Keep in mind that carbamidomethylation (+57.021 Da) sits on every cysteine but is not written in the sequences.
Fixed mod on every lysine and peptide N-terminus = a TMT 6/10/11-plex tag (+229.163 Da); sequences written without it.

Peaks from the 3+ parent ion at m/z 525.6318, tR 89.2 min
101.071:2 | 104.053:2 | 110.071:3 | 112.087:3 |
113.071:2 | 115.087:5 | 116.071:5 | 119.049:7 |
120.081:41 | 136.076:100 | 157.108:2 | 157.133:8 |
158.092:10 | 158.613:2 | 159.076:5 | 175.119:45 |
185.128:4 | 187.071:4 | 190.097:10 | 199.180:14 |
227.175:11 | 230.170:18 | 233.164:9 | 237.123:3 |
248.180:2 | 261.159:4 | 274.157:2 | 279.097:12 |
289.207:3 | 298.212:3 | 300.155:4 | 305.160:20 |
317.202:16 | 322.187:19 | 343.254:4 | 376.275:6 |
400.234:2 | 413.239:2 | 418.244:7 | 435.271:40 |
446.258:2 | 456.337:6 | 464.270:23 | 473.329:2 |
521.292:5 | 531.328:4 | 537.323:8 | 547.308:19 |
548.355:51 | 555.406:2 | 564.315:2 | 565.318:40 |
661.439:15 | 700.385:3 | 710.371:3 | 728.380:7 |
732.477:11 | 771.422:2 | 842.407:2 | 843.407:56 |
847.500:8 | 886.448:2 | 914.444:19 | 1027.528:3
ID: SFTYDALLLFR
Posterior probability: 0.99
Monoisotopic mass: 1573.8707 Da; Backbone bonds with an ion: 10 of 10; Protein: Ependymin (LOC100699761, A0A669BZ70); Residues: 68-78; Organism: Oreochromis niloticus; Observed mass: 1573.874 Da
Interpreted peaks: 112.087 is imm. R-NH3; 120.081 is imm. F; 136.076 is imm. Y; 157.108 is y1-H2O; 157.133 is internal-AL-CO; 158.092 is y1-NH3; 159.076 is internal-DA-CO; 175.119 is y1; 185.128 is internal-AL; 187.071 is internal-DA; 199.180 is internal-LL-CO; 227.175 is internal-LL; 230.170 is cleaved tag; 233.164 is internal-LF-CO; 261.159 is internal-LF; 279.097 is internal-YD; 289.207 is a1; 298.212 is internal-ALL; 300.155 is internal-DAL; 305.160 is y2-NH3; 317.202 is b1; 322.187 is y2; 413.239 is internal-DALL; 418.244 is y3-NH3; 435.271 is y3; 446.258 is b2-H2O; 464.270 is b2; 531.328 is y4-NH3; 537.323 is a3; 547.308 is b3-H2O; 548.355 is y4; 565.318 is b3; 661.439 is y5; 700.385 is a4; 710.371 is b4-H2O; 728.380 is b4; 732.477 is y6; 843.407 is b5; 847.500 is y7; 886.448 is a6; 914.444 is b6; 1027.528 is b7

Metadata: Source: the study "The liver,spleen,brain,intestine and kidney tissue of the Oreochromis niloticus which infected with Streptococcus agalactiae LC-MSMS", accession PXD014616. The sample originates from Oreochromis niloticus niloticus. Digestion was done with trypsin. Tandem mass spectra were obtained on Q Exactive by means of HCD fragmentation.